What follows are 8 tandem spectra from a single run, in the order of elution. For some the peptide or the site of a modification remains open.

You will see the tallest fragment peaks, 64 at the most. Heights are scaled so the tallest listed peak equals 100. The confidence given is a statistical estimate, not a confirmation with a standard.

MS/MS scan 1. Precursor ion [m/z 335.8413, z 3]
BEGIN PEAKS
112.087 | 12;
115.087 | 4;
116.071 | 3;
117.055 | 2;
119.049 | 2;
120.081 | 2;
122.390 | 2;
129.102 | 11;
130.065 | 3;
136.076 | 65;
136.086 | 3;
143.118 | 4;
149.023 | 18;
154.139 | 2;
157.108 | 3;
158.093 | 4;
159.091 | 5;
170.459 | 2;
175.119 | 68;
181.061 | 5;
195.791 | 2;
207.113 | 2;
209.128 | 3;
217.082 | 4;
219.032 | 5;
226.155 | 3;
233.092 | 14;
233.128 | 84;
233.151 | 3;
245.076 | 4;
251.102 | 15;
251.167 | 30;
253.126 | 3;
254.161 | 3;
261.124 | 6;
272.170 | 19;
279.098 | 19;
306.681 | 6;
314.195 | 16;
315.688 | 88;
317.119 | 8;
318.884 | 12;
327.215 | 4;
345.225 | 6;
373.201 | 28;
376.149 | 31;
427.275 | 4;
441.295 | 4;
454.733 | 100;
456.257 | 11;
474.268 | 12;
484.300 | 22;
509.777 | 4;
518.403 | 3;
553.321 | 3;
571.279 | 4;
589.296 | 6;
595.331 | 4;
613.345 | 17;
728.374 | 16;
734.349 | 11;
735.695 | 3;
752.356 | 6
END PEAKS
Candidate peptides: {"PYDEGLRR": "near certain, 99%"}
Interpreted peaks: y1 = 175.119 | y4++ = 251.167 | y5++ = 315.688 | y6++ = 373.201 | y7++ = 454.733 | b2 = 261.124 | b3 = 376.149 | y1-H2O = 157.108 | y1-NH3 = 158.093 | y2-NH3 = 314.195 | y3-NH3 = 427.275 | y4-NH3 = 484.300 | y5-NH3 = 613.345 | y5-H2O++ = 306.681 | y6-NH3 = 728.374 | a2 = 233.128 | internal DE-CO = 217.082 | internal DE = 245.076 | internal YD-CO = 251.102 | internal YD = 279.098 | internal GLR = 327.215 | internal EGLR = 456.257 | imm. R-NH3 = 112.087 | imm. Y = 136.076

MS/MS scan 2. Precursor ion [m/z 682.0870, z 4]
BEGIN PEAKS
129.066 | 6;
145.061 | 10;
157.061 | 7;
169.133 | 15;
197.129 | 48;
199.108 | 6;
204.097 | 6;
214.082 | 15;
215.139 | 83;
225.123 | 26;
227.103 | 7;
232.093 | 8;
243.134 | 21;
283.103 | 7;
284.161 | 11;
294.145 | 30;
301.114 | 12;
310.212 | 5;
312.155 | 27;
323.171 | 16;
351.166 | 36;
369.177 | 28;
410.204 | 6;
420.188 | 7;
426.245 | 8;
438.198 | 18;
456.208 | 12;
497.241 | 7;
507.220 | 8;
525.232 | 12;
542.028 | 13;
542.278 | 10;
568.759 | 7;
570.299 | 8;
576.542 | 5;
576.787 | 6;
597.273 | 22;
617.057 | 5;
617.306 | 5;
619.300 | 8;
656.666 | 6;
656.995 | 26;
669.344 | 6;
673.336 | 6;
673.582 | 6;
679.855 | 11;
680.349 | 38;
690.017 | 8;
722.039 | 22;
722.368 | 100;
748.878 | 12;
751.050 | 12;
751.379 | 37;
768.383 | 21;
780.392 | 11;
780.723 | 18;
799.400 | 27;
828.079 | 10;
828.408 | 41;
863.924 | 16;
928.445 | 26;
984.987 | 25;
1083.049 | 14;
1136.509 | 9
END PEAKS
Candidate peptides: {"ELSGSSPVLEETHPAHQ[+0.9840]QGASRPGPR": "toss-up, 45%", "ELSGSSPVLEETHPAHQQ[+0.9840]GASRPGPR": "toss-up, 40%"}
Too few site-determining ions to place the modification firmly.
Interpreted peaks (first sequence): y4 = 426.245 | y13++ = 680.349 | y14++ = 748.878 | y15++ = 799.400 | y16++ = 863.924 | y17++ = 928.445 | y17+++ = 619.300 | y18++ = 984.987 | y18+++ = 656.995 | y19+++ = 690.017 | y20++ = 1083.049 | y20+++ = 722.368 | y21+++ = 751.379 | y22+++ = 780.392 | y24+++ = 828.408 | b2 = 243.134 | b2-H2O = 225.123 | b3-H2O = 312.155 | b4-H2O = 369.177 | b5-H2O = 456.208 | a2 = 215.139 | internal GA = 129.066 | internal SG = 145.061 | internal PV-CO = 169.133 | internal PV = 197.129 | internal SGS-H2O = 214.082 | internal SGS = 232.093 | internal SPV = 284.161 | internal PVL = 310.212 | internal PVLEET = 669.344 | y22+++ isotope = 780.723

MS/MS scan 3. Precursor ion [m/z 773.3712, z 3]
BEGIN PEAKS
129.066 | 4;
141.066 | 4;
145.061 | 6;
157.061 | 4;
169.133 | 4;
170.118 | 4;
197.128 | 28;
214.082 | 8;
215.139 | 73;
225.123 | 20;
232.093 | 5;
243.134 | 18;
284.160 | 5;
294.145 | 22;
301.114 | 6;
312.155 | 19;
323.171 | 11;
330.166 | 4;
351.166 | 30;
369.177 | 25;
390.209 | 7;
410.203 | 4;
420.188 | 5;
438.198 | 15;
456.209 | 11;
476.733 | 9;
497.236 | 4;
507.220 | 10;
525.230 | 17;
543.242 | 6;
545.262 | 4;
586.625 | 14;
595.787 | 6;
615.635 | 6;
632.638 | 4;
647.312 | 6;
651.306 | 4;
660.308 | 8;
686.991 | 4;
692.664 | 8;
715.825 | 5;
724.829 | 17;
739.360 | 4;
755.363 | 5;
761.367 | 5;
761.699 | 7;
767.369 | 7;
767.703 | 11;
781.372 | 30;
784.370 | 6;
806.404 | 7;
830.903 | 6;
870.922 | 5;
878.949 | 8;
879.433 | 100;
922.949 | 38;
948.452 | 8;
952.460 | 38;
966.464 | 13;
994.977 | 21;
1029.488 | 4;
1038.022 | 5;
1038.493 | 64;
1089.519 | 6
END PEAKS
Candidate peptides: {"ELSGSSPVLEETHPAHQQ[+0.9840]GASR": "toss-up, 50%", "ELSGSSPVLEETHPAHQ[+0.9840]QGASR": "toss-up, 45%"}
Too few site-determining ions to place the modification firmly.
Interpreted peaks (first sequence): y4 = 390.209 | y6 = 647.312 | y7 = 784.370 | y9 = 952.460 | y9++ = 476.733 | y10 = 1089.519 | y10++ = 545.262 | y11++ = 595.787 | y12++ = 660.308 | y13++ = 724.829 | y14++ = 781.372 | y15++ = 830.903 | y16++ = 879.433 | y17++ = 922.949 | y18++ = 966.464 | y19++ = 994.977 | y20++ = 1038.493 | y20+++ = 692.664 | b2 = 243.134 | b3 = 330.166 | y12-H2O++ = 651.306 | y13-H2O++ = 715.825 | y16-NH3++ = 870.922 | y20-H2O++ = 1029.488 | b2-H2O = 225.123 | b3-H2O = 312.155 | b4-H2O = 369.177 | b5-H2O = 456.209 | b6-H2O = 543.242 | b8-H2O = 739.360 | a2 = 215.139 | precursor-H2O+++ = 767.369 | precursor-NH3+++ = 767.703 | internal GA = 129.066 | internal SG = 145.061 | internal PV-CO = 169.133 | internal PV = 197.128 | internal SGS-H2O = 214.082 | internal SGS = 232.093 | internal SPV = 284.160

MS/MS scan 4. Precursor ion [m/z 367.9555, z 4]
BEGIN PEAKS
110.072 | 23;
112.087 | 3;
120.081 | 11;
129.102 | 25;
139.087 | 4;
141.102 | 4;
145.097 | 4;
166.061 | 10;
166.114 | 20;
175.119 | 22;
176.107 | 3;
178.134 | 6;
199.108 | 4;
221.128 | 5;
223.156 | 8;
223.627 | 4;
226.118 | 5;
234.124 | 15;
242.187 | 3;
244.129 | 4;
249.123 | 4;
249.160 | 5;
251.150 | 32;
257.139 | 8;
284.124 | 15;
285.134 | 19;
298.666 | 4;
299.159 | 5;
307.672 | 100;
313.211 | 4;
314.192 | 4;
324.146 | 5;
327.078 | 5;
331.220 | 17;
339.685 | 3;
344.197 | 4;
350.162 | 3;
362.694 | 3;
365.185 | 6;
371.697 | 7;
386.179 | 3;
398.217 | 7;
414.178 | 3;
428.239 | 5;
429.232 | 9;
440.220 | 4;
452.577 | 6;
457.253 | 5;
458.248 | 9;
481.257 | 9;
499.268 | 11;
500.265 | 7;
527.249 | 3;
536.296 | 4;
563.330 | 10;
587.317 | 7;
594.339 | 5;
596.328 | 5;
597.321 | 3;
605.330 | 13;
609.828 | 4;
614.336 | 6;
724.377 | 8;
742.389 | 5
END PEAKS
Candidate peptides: {"LHFTIKDPAN[+0.9840]RR": "near certain, 99%"}
Interpreted peaks: y1 = 175.119 | y2 = 331.220 | y2++ = 166.114 | y3++ = 223.627 | y5 = 614.336 | y5++ = 307.672 | y6++ = 365.185 | y7++ = 429.232 | y9++ = 536.296 | y10++ = 609.828 | y11+++ = 452.577 | y11++++ = 339.685 | b2 = 251.150 | b3 = 398.217 | b4 = 499.268 | b7++ = 428.239 | y2-H2O = 313.211 | y2-NH3 = 314.192 | y5-NH3++ = 299.159 | b4-H2O = 481.257 | b5-H2O = 594.339 | a2 = 223.156 | internal FT-CO = 221.128 | internal IK = 242.187 | internal KD = 244.129 | internal FT = 249.123 | internal HF-CO = 257.139 | internal DPA = 284.124 | internal HF = 285.134 | internal HFT = 386.179 | imm. H = 110.072 | imm. R-NH3 = 112.087 | imm. F = 120.081

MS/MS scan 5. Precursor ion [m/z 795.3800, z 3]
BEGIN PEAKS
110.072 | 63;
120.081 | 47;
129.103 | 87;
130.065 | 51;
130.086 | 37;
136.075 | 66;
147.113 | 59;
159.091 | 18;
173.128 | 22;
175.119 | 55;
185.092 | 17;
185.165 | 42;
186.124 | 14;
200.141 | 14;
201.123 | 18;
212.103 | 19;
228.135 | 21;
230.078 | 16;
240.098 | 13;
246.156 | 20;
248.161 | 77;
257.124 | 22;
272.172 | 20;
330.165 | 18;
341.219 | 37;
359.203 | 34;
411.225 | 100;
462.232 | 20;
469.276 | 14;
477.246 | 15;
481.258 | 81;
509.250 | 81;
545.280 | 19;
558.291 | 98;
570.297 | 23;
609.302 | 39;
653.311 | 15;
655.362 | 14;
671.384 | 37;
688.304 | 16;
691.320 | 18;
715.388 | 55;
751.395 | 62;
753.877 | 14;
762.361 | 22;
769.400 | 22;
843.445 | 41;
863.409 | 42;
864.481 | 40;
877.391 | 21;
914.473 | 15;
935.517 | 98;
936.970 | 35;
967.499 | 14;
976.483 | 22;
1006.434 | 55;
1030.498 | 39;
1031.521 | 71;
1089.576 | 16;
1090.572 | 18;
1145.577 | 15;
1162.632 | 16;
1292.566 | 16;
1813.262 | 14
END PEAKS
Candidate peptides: {"IVQQWNLQDNDDDQLFYTK picked at isotope +1": "very likely, 90%"}
Interpreted peaks: y1 = 147.113 | y2 = 248.161 | y3 = 411.225 | y4 = 558.291 | y5 = 671.384 | y7 = 914.473 | b3 = 341.219 | b4 = 469.276 | b5 = 655.362 | b6 = 769.400 | y1-H2O = 129.103 | y1-NH3 = 130.086 | b6-H2O = 751.395 | b7-H2O = 864.481 | a2 = 185.165 | imm. F = 120.081 | imm. Y = 136.075 | imm. W = 159.091

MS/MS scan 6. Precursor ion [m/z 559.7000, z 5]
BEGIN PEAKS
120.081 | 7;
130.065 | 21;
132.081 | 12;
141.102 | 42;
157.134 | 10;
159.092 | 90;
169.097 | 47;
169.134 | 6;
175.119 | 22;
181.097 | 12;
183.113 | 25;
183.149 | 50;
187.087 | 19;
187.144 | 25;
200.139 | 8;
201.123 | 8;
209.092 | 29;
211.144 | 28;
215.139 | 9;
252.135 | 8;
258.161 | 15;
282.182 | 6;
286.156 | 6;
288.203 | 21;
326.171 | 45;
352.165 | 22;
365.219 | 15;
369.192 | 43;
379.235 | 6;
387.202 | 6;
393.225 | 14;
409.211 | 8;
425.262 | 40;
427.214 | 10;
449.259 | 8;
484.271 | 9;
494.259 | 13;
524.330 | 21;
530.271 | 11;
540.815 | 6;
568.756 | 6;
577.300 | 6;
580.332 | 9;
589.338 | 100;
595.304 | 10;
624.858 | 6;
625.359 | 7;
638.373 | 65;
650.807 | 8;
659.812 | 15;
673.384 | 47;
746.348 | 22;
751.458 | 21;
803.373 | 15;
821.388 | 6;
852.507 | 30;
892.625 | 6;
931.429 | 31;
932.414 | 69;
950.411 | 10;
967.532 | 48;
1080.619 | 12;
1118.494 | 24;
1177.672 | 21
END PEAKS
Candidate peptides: {"EPAIHSEGQWVTLPAPLDTINVHLR picked at isotope +1": "very likely, 90%"}
Interpreted peaks: y1 = 175.119 | y2 = 288.203 | y3 = 425.262 | y4 = 524.330 | y5 = 638.373 | y6 = 751.458 | y7 = 852.507 | y8 = 967.532 | y8++ = 484.271 | y9 = 1080.619 | y9++ = 540.815 | y10 = 1177.672 | y10++ = 589.338 | y10+++ = 393.225 | y11++ = 624.858 | y12++ = 673.384 | y12+++ = 449.259 | b8 = 821.388 | y10-H2O++ = 580.332 | b2-H2O = 209.092 | b5-H2O = 530.271 | b7-H2O = 746.348 | b8-H2O = 803.373 | b9-H2O = 931.429 | b9-NH3 = 932.414 | b10-NH3 = 1118.494 | b12-NH3++ = 659.812 | internal PA-CO = 141.102 | internal PA = 169.097 | internal VT-H2O = 183.113 | internal LP-CO = 183.149 | internal TL-CO = 187.144 | internal VT = 201.123 | internal LP = 211.144 | internal TL = 215.139 | internal WV-CO = 258.161 | internal PAI = 282.182 | internal WV = 286.156 | internal PLD = 326.171 | internal WVT-H2O = 369.192 | internal LPAP = 379.235 | internal WVT = 387.202 | internal PAPLD = 494.259 | imm. W = 159.092 | y11++ isotope = 625.359

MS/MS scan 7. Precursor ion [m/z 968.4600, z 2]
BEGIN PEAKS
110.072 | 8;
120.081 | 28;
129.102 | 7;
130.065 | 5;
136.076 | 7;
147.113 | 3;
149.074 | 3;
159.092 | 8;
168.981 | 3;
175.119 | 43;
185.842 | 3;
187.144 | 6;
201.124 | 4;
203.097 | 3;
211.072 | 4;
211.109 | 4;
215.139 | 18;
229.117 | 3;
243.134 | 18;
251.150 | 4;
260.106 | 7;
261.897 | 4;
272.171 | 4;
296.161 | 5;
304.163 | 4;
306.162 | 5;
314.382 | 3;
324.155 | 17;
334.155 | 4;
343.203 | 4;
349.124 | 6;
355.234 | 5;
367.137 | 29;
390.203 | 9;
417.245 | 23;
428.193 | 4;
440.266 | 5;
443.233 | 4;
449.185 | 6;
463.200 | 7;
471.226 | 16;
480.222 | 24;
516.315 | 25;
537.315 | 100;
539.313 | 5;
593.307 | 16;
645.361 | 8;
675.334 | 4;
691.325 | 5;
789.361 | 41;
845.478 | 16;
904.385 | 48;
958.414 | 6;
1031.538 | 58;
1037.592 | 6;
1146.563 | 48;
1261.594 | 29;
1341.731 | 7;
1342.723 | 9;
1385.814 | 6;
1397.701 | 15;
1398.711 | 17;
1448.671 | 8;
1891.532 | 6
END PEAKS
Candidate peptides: {"[+42.0106]-GELFWDDGESLEVLER": "very likely, 90%"}
Interpreted peaks: y1 = 175.119 | y2 = 304.163 | y3 = 417.245 | y4 = 516.315 | y5 = 645.361 | y7 = 845.478 | y9 = 1031.538 | y10 = 1146.563 | y11 = 1261.594 | y13-NH3++ = 789.361 | b2-H2O = 211.072 | b3-H2O = 324.155 | b4-H2O = 471.226 | internal SL = 201.124 | internal EV-H2O = 211.109 | internal EL-CO = 215.139 | internal EV = 229.117 | internal EL = 243.134 | internal FW-CO = 306.162 | internal FW = 334.155 | internal ELF = 390.203 | internal FWD = 449.185 | imm. F = 120.081 | imm. W = 159.092

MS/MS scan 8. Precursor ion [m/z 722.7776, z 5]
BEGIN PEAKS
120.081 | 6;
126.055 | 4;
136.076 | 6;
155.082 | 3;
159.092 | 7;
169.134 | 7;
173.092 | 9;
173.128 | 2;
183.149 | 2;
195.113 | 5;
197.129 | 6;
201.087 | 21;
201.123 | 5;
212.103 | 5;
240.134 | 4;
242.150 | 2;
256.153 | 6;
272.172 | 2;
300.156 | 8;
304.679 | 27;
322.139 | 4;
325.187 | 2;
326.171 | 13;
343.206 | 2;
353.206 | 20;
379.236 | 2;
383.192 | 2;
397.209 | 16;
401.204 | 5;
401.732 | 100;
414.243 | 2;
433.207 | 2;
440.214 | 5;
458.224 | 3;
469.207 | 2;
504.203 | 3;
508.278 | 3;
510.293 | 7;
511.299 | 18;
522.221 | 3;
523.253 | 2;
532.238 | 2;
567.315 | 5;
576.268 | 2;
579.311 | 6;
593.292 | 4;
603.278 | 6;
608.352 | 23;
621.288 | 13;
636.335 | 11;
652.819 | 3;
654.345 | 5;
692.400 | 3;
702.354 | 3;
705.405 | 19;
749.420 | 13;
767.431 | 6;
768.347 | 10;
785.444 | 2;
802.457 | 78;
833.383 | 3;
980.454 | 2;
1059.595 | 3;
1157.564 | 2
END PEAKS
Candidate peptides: {"AEVTGYFPLGTWYDLQTVPVEALGSLPPPPAAPR": "very likely, 90%"}
Interpreted peaks: y2 = 272.172 | y3 = 343.206 | y4 = 414.243 | y5 = 511.299 | y5++ = 256.153 | y6 = 608.352 | y6++ = 304.679 | y7 = 705.405 | y7++ = 353.206 | y8 = 802.457 | y8++ = 401.732 | y11 = 1059.595 | b2 = 201.087 | b3 = 300.156 | b4 = 401.204 | b5 = 458.224 | b6 = 621.288 | b4-H2O = 383.192 | b5-H2O = 440.214 | b6-H2O = 603.278 | a2 = 173.092 | a6 = 593.292 | internal VP-CO = 169.134 | internal VT-CO = 173.128 | internal PP = 195.113 | internal VP = 197.129 | internal VT = 201.123 | internal PAA = 240.134 | internal LQ = 242.150 | internal TGY = 322.139 | internal PVE = 326.171 | internal PVEA = 397.209 | internal TGYF = 469.207 | internal PVEAL = 510.293 | internal PVEALG = 567.315 | imm. F = 120.081 | imm. Y = 136.076 | imm. W = 159.092

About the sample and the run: The sample is from Homo sapiens. Cleaved with trypsin. The data were collected using HCD fragmentation.